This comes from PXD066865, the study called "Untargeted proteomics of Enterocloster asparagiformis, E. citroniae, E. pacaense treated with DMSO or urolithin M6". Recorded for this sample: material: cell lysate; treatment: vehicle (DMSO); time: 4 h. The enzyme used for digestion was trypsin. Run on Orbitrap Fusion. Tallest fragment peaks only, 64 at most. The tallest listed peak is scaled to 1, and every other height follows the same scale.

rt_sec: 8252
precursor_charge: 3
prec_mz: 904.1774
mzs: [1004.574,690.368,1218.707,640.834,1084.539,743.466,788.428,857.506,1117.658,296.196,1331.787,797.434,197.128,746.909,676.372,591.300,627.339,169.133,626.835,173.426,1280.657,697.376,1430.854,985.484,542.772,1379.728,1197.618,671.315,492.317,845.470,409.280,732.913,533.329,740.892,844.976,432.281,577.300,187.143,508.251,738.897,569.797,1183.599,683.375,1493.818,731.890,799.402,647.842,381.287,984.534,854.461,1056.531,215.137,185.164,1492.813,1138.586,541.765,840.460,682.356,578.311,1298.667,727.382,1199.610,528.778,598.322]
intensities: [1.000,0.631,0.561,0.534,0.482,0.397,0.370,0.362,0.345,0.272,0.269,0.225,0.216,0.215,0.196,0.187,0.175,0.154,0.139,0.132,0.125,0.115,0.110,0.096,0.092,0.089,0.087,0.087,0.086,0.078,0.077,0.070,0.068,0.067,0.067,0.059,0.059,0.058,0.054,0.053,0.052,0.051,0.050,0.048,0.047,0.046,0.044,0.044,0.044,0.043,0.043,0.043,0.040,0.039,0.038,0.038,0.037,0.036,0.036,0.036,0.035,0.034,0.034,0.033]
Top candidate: GVVDHYKGEVPVVITIFNPLTTAIK
Assignment confidence: firm, 99%
PTMs: none
Matched intensity: 78%
Organism: Enterocloster citroniae
Observed mass: 2709.510 Da
Residues whose order the peaks leave open: G1-H5, G8-V10, P19-L20, T22-K25
Explained peaks: 1004.574 [y9], 690.368 [b13^2+], 1218.707 [y11], 640.834 [b12^2+], 1084.539 [b10], 743.466 [y7], 788.428 [b15-H2O^2+], 857.506 [y8], 1117.658 [y10], 296.196 [internal VPV], 1331.787 [y12], 797.434 [b15^2+], 197.128 [internal VP], 746.909 [b14^2+], 591.300 [b11^2+], 169.133 [internal VP-CO], 1280.657 [b12], 1430.854 [y13], 542.772 [b10^2+], 1379.728 [b13], 671.315 [b6], 845.470 [b16-NH3^2+], 409.280 [internal PVVI], 533.329 [y5], 844.976 [b16-H2O^2+], 432.281 [y4], 187.143 [internal IT-CO], 508.251 [b5], 1493.818 [b14 isotope], 799.402 [b7], 984.534 [b18^2+], 215.137 [internal IT], 1492.813 [b14]